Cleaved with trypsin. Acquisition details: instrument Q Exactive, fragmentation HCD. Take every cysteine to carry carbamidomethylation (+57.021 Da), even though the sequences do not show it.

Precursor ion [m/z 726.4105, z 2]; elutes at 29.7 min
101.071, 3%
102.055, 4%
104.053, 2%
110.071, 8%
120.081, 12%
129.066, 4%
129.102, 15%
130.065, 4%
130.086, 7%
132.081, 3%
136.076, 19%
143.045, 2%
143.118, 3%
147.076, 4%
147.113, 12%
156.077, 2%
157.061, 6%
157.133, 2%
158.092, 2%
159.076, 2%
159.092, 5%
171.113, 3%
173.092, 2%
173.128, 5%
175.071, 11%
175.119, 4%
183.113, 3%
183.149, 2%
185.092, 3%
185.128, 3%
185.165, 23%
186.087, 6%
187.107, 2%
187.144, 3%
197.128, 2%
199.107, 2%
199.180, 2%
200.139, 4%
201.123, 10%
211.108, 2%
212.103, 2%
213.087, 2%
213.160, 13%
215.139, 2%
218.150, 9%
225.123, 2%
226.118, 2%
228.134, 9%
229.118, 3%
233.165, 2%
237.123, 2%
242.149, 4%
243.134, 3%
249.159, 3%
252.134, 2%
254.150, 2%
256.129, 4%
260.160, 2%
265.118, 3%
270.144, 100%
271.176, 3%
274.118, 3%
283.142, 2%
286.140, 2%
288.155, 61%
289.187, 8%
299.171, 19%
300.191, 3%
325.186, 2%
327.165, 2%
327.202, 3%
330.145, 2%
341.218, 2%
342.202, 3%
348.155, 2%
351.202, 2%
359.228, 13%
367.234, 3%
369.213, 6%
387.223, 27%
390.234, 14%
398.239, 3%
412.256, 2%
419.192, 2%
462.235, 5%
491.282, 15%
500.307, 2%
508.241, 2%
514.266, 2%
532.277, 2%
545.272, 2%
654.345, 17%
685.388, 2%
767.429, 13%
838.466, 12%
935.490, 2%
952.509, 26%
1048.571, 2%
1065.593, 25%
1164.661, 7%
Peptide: SSLVINALYTTAAK - 99%
Chemical formula: C65H110N16O21
Theoretical neutral mass: 1450.8031 Da
Precursor error: +2.3 ppm
Explained intensity: 78%
Backbone bonds with an ion: 12 of 13
Measured neutral mass: 1450.806 Da
Matched peaks:
- y1-H2O, 129.10
- y1-NH3, 130.09
- imm. Y, 136.08
- a2, 147.08
- y1, 147.11
- b2-H2O, 157.06
- int AL-CO, 157.13
- int NA-CO, 158.09
- int TA, 173.09
- b2, 175.07
- int AL, 185.13
- int LV-CO, 185.17
- int NA, 186.09
- y2-H2O, 200.14
- y2-NH3, 201.12
- int LV, 213.16
- y2, 218.15
- int IN, 228.13
- int YT-CO, 237.12
- a3, 260.16
- int YT, 265.12
- b3-H2O, 270.14
- y3-H2O, 271.18
- b3, 288.16
- y3, 289.19
- int INA, 299.17
- int SLV, 300.19
- int VIN, 327.20
- a4, 359.23
- b4-H2O, 369.21
- b4, 387.22
- y4, 390.23
- int VINA, 398.24
- int INAL, 412.26
- int NALY, 462.24
- y5, 491.28
- b5, 500.31
- y6, 654.35
- b7, 685.39
- y7, 767.43
- y8, 838.47
- y9-NH3, 935.49
- y9, 952.51
- y10-NH3, 1048.57
- y10, 1065.59
- y11, 1164.66